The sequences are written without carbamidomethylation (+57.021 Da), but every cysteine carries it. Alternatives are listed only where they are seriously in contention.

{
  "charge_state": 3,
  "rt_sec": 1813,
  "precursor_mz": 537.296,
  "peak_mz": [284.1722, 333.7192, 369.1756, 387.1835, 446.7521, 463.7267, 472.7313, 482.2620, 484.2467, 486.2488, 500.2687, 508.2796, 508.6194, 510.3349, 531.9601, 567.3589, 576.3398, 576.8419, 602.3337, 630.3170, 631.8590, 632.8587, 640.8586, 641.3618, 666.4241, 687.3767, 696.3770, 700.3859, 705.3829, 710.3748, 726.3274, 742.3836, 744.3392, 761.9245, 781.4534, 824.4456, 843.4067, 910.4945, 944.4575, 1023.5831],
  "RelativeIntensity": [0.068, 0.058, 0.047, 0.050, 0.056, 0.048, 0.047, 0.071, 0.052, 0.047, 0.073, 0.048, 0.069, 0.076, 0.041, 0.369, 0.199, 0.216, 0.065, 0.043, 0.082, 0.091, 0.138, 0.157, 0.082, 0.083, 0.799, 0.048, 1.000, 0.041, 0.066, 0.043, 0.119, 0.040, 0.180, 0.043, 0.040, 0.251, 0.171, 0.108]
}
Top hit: SIEEKIEDVGLLHK
Confidence: likely
Runners-up: SLEEKIEDVGLLHK (long shot)
Leucine and isoleucine cannot be told apart here.
Neutral mass: 1608.866 Da
Marked peaks (best match):
- 284.1722: y2
- 510.3349: y4
- 567.3589: y5
- 666.4241: y6
- 333.7192: y6²⁺
- 781.4534: y7
- 910.4945: y8
- 1023.5831: y9
- 576.3398: y10²⁺
- 640.8586: y11²⁺
- 705.3829: y12²⁺
- 761.9245: y13²⁺
- 700.3859: b6
- 944.4575: b8
- 472.7313: b8²⁺
- 446.7521: y8-H2O²⁺
- 631.8590: y11-H2O²⁺
- 696.3770: y12-H2O²⁺
- 463.7267: b8-H2O²⁺
- 369.1756: int EEK-H2O
- 387.1835: int EEK
- 500.2687: int IEEK
- 576.8419: y10²⁺ iso1
- 641.3618: y11²⁺ iso1

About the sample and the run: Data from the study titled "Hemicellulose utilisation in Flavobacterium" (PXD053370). Taxonomy: Flavobacterium sp. F52. Sample details: strain: DSM2064 (UW101); material: whole cells; medium: minimal A medium with xyloglucan. Proteins were digested with trypsin. Acquisition instrument: Orbitrap Fusion.